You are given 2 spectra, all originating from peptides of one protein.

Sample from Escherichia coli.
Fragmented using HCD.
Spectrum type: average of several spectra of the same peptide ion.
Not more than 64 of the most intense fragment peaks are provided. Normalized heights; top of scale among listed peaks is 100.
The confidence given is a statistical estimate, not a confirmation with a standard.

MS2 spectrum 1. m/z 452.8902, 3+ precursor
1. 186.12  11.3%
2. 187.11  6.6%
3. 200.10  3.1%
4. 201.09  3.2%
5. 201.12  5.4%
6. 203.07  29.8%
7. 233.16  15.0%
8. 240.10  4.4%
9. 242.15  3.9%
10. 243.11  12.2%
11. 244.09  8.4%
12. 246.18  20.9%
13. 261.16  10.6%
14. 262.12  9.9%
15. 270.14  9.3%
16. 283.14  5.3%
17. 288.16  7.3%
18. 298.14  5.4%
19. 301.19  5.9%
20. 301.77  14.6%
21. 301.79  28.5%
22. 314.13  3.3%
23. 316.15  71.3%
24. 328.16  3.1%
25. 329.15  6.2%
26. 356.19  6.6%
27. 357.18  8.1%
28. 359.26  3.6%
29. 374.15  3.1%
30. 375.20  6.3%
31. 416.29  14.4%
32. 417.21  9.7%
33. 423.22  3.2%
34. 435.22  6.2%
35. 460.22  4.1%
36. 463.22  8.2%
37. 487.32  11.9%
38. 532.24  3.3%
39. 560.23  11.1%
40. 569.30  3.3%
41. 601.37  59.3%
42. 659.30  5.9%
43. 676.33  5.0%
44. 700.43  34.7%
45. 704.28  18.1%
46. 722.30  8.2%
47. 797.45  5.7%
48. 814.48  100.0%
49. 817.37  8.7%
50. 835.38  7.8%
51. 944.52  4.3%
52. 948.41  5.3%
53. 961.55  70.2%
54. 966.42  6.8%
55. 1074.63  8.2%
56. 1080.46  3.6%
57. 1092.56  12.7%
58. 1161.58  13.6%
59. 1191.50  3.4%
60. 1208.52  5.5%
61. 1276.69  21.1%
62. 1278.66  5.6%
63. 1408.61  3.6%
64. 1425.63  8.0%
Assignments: 233.16 = internal LF-CO, 242.15 = internal AGI, 243.11 = internal NAG, 246.18 = y2, 261.16 = internal LF, 262.12 = internal FN, 298.14 = b3-H3PO4, 301.19 = y6(2+), 328.16 = internal NVN, 356.19 = internal NAGI, 359.26 = y3, 375.20 = internal LFN, 416.29 = y4, 487.32 = y5, 601.37 = y6, 700.43 = y7, 797.45 = y8-NH3, 814.48 = y8, 944.52 = y9-NH3, 961.55 = y9, 1074.63 = y10
First choice: S[Phospho]DLFNVNAGIVK, 0.99

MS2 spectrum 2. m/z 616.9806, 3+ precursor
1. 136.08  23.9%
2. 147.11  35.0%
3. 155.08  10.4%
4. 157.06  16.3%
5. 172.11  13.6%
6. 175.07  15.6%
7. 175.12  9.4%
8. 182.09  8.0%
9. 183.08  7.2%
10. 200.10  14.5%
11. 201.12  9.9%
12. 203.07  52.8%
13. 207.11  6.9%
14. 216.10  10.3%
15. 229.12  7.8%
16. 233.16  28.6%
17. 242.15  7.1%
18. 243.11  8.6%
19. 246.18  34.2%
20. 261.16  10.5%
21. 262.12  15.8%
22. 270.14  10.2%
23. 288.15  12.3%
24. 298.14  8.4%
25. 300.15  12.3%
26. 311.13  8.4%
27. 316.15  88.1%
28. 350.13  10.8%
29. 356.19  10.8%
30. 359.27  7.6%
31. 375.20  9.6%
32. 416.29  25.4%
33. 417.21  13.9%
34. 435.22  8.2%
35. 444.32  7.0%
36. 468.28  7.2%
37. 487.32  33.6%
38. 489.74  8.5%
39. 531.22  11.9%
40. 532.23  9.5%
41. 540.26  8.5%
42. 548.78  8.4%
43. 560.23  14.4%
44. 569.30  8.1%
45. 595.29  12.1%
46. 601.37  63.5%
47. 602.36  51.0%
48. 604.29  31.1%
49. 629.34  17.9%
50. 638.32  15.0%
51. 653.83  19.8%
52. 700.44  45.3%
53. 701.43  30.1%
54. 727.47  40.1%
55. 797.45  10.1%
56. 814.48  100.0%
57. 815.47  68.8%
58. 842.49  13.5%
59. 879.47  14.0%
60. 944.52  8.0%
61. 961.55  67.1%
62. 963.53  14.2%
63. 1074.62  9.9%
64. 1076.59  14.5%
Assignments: 147.11 = y1, 155.08 = b2, 242.15 = internal AGI, 243.11 = internal NAG, 246.18 = y2, 298.14 = internal SDL-H2O, 316.15 = internal SDL, 356.19 = internal NAGI, 359.27 = y3, 375.20 = internal LFN, 416.29 = y4, 487.32 = y5, 601.37 = y6, 700.44 = y7, 797.45 = y8-NH3, 814.48 = y8, 815.47 = y8 M+1, 944.52 = y9-NH3, 961.55 = y9, 1074.62 = y10
First choice: PGM[Oxidation]DRSDLFNVNAGIVK, 0.99

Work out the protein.
Malate dehydrogenase (mdh, P61889).

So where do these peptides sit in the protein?
PGMDRSDLFNVNAGIVK (83-99), SDLFNVNAGIVK (88-99).

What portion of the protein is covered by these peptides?
Of 312 residues, they cover 17 (5%).